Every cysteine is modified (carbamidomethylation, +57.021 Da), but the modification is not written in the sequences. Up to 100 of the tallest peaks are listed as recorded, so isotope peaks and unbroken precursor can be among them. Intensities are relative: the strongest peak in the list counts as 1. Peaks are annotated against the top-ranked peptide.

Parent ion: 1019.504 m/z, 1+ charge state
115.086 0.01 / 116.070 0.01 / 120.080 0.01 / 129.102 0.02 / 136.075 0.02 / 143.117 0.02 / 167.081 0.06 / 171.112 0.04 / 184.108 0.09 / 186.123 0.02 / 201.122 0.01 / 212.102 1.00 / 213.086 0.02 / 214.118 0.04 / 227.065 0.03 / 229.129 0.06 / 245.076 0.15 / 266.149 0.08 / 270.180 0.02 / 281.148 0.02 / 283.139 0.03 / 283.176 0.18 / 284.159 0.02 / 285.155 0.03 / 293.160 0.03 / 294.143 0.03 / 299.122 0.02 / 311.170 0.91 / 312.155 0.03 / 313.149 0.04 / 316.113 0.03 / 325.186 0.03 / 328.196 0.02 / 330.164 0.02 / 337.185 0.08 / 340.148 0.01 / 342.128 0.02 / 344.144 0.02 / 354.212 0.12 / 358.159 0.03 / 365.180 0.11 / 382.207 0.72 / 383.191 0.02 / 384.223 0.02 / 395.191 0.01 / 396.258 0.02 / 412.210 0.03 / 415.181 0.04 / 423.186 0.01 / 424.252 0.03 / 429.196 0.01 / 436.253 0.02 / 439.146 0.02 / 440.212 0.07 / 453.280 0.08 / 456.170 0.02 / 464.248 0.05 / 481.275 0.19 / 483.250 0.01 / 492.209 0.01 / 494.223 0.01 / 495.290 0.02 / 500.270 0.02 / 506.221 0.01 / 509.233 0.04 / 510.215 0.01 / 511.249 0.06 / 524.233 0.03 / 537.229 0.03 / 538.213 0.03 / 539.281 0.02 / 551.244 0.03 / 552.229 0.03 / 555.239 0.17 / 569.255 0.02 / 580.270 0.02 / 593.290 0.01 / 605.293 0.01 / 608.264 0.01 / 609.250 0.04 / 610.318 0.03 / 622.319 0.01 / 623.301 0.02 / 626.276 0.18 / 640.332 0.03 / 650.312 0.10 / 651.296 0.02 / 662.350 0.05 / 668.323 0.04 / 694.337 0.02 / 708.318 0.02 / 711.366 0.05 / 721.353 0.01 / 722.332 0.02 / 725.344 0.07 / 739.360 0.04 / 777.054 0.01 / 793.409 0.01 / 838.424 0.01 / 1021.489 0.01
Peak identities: 281.148: y2; 662.350: y6; 245.076: b2; 358.159: b3; 569.255: b5; 668.323: b6; 739.360: b7; 838.424: b8; 551.244: b5-H2O; 552.229: b5-NH3; 650.312: b6-H2O; 651.296: b6-NH3; 721.353: b7-H2O; 722.332: b7-NH3; 330.164: a3; 640.332: a6; 711.366: a7; 136.075: Imm-Y
Possible peptides:
#1 EDIPNVAVY (confidence 0.90)
PTMs: none
Explained intensity: 11%
Cleavages seen: 6 of 8
From protein: Sodium/potassium-transporting ATPase subunit beta-3 (ATP1B3, P54709)
Neutral mass: 1018.497 Da

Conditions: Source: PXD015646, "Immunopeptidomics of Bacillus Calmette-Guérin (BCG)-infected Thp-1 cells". Experimental condition: organism: Homo sapiens infected with Mycobacterium bovis BCG; strain: THP-1; material: macrophage-like cells (PMA-differentiated); treatment: infection with BCG-GFP; extract: HLA class I-bound peptides (W6/32 immunoprecipitation); fraction: pooled odd HPLC fractions. The peptides were analyzed without enzymatic digestion. The instrument in this experiment was Orbitrap Fusion Lumos.